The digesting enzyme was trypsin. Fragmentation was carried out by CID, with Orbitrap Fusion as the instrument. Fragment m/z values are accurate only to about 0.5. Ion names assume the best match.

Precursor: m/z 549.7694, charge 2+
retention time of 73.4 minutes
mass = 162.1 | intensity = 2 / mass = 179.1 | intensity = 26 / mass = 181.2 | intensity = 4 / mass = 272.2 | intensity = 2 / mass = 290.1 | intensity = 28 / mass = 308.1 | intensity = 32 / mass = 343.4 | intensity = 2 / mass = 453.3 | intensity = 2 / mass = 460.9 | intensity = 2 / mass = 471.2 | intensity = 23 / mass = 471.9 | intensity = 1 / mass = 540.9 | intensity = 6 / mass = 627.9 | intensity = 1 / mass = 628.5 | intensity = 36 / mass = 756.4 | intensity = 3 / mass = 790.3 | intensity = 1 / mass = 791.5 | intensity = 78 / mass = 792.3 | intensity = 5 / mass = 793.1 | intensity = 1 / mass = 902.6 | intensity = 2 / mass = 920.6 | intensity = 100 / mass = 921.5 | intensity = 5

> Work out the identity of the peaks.
179.1 → y1
290.1 → y2-H2O
308.1 → y2
343.4 → b1
453.3 → y3-H2O
471.2 → y3
540.9 → prec-H2O^2+
628.5 → b4
756.4 → y6
791.5 → b5
792.3 → b5 13C
902.6 → b6-H2O
920.6 → b6
921.5 → b6 13C

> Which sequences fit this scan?
  (tmt)-LDGLYEC(cam) - near certain, 98%

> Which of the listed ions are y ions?
y1, y2, y3 and y6.

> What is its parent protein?
Succinate dehydrogenase [ubiquinone] iron-sulfur subunit, mitochondrial (Sdhb, Q9CQA3), residues 182 to 188.

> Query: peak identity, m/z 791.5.
The peak at m/z 791.5 is the ion b5, which here means the first 5 residues (LDGLY), charge 1+.

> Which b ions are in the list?
b1, b4, b5 and b6.